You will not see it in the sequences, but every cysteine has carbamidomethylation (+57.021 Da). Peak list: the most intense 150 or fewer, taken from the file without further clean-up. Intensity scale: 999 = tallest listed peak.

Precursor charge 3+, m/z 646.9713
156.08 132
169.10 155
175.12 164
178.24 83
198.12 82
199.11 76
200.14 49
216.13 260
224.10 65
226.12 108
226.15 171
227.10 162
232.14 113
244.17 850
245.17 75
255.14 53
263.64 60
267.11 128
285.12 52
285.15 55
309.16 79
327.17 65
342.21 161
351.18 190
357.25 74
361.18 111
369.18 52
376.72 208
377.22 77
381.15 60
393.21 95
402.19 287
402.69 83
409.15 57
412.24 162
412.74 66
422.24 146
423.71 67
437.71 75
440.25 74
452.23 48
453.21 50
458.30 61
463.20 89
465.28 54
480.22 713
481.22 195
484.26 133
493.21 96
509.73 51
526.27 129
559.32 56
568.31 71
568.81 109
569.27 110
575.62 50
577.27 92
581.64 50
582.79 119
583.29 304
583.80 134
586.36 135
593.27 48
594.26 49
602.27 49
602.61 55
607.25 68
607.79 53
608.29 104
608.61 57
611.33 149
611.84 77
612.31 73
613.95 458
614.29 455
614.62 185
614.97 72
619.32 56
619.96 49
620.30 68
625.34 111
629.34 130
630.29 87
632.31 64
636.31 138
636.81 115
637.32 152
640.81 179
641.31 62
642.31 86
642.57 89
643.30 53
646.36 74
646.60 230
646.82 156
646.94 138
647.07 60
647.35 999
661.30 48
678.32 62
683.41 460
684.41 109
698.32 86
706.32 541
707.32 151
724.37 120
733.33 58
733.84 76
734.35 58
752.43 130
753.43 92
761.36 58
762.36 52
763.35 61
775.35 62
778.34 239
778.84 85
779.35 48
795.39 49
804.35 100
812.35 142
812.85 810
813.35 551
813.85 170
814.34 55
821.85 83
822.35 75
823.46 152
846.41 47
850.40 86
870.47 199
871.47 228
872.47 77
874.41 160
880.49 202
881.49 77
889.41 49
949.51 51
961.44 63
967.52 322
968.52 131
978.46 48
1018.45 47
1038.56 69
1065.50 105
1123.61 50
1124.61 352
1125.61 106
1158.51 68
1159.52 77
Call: VNHEPEPASGAS[Phospho]PGATIPK (confident)
Mods: phosphorylation on S12
Calculated mass: 1937.8884 Da
Precursor mass error: +1.9 ppm
Share of listed intensity explained: 43%
Cleavages seen: 15 of 18
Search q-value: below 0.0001
Protein match: Myc box-dependent-interacting protein 1 (Bin1, O08539)
Protein's organism: Mus musculus
Precursor neutral mass: 1937.892 Da
Residues the ladder does not order: N2-H3, G14-A15, P18-K19
Fragment matches: 244.17 [y2] | 480.22 [b4] | 706.32 [b6] | 683.41 [y7] | 613.95 [y18³⁺] | 614.29 [y18³⁺ isotope] | 967.52 [y11-H3PO4] | 402.19 [b7²⁺] | 376.72 [y8-H3PO4²⁺] | 880.49 [y10-H3PO4] | 481.22 [b4 isotope] | 351.18 [b3] | 614.62 [y18³⁺ 2nd isotope] | 226.15 [y2-H2O] | 412.24 [y9-H3PO4²⁺] | 342.21 [y7²⁺] | 874.41 [b8] | 823.46 [y9-H3PO4] | 707.32 [b6 isotope] | 586.36 [y6] | 484.26 [y11-H3PO4²⁺] | 968.52 [y11-H3PO4 isotope] | 752.43 [y8-H3PO4] | 684.41 [y7 isotope] | 226.12 [PGA internal] | 1065.50 [y11] | 608.29 [y13-H2O²⁺] | 493.21 [HEPE internal] | 577.27 [b5] | 463.20 [b4-NH3] | 850.40 [y8] | 402.69 [b7²⁺ isotope] | 377.22 [y8-H3PO4²⁺ isotope] | 1159.52 [b12-H3PO4 isotope] | 881.49 [y10-H3PO4 isotope] | 245.17 [y2 isotope] | 437.71 [b8²⁺] | 357.25 [y3] | 440.25 [PGATI internal] | 568.31 [y13-H3PO4²⁺] | 1038.56 [y12-H3PO4] | 1158.51 [b12-H3PO4] | 412.74 [y9-H3PO4²⁺ isotope] | 327.17 [PGAT internal] | 961.44 [b9] | 678.32 [a6] | 458.30 [y4] | 381.15 [NHE internal] | 509.73 [b10²⁺] | 978.46 [y10] | 452.23 [y9-H2O²⁺] | 1018.45 [b10] | 846.41 [a8]

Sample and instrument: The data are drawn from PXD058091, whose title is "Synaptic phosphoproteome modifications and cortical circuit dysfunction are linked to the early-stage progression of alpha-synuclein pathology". In terms of species, the sample is from Mus musculus. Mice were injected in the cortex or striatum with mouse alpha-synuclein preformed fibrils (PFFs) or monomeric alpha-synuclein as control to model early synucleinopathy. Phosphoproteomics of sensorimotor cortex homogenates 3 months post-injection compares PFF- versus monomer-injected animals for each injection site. Sample conditions: strain: C57; material: sensorimotor cortex homogenate; treatment: monomeric alpha-synuclein (control); time: 3 months post-injection; extract: phosphopeptide enrichment (PolyMAC). Protease for the digest: trypsin. Precursors were fragmented using HCD; instrument: Orbitrap Fusion Lumos.